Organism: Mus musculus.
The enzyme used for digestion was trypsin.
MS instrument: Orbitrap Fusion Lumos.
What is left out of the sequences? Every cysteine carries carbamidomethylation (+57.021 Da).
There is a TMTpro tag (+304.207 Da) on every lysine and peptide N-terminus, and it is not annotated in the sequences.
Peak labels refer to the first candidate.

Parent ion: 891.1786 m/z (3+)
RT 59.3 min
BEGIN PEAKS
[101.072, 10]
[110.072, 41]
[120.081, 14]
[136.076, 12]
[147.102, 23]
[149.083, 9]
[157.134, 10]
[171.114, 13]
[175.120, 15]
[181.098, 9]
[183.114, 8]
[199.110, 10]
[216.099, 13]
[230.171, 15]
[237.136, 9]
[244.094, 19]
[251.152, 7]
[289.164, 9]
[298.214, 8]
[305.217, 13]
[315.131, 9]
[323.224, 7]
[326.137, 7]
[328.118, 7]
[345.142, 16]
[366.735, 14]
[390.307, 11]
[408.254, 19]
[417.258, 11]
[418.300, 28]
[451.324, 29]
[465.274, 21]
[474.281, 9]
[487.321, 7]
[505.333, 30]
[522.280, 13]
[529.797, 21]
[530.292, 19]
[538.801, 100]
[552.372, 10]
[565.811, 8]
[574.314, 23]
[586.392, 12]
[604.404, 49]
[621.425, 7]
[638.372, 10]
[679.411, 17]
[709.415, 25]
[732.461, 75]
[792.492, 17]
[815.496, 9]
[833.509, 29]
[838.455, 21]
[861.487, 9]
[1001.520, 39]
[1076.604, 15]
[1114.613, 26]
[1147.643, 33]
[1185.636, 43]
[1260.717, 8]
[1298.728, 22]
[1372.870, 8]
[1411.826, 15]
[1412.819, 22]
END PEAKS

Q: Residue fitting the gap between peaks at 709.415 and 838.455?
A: A gap of 129.040 fits glutamate (E), residue mass 129.043.

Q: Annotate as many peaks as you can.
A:
- imm. Q, 101.072
- imm. H, 110.072
- imm. Y, 136.076
- internal AV, 171.114
- y1, 175.120
- internal TN, 216.099
- internal VH, 237.136
- internal NE, 244.094
- internal HL, 251.152
- y2, 289.164
- internal AIL, 298.214
- whole tag, 305.217
- internal NEA, 315.131
- internal TNE, 345.142
- a1, 390.307
- b1, 418.300
- b2-H2O, 487.321
- b2, 505.333
- y4-NH3, 522.280
- b3-H2O, 586.392
- b3, 604.404
- y5, 638.372
- y6, 709.415
- b4, 732.461
- b5-H2O, 815.496
- b5, 833.509
- y7, 838.455
- y8, 1001.520
- b7, 1076.604
- y9, 1114.613
- b8, 1147.643
- y10, 1185.636
- b9, 1260.717
- y11, 1298.728
- y12, 1411.826
- y12 13C, 1412.819

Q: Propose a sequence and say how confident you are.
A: LSVQTNEAILLALYEAVHLNR, 99%

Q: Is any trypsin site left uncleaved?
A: No.